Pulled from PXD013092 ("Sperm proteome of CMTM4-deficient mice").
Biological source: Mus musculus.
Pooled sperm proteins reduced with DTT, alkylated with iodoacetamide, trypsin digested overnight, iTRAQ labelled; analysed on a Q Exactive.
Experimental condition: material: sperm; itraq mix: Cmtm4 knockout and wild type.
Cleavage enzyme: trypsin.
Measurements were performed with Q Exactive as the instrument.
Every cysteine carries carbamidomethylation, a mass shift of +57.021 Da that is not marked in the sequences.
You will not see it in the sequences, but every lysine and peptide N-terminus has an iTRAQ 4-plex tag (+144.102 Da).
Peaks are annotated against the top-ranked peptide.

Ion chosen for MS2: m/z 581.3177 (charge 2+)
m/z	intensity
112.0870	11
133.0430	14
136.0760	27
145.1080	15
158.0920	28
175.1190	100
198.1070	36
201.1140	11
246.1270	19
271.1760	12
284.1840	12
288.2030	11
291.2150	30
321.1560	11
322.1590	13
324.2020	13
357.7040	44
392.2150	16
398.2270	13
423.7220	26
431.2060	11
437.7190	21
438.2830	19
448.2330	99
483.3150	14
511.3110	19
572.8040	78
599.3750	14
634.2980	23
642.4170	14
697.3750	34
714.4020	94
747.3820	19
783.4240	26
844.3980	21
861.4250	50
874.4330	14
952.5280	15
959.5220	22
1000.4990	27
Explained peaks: 175.1190 = y1 +R; 288.2030 = y2 +L; 448.2330 = y3 +C; 634.2980 = y5 +AD; 747.3820 = y6 +L; 861.4250 = y7 +N; 599.3750 = b4; 714.4020 = b5 +D; 357.7040 = b5++; 874.4330 = b6 +C; 437.7190 = b6++; 158.0920 = y1-NH3; 271.1760 = y2-NH3; 431.2060 = y3-NH3; 844.3980 = y7-NH3; 398.2270 = b2-NH3; 511.3110 = b3-NH3; 697.3750 = b5-NH3; 572.8040 = prec-NH3++; 112.0870 = immonium R-NH3; 133.0430 = immonium C(cam); 145.1080 = cleaved tag
Interpretation: RNLADCLR (near certain, 99%)
Matched intensity: 68%
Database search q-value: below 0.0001
Residues the ladder does not order: none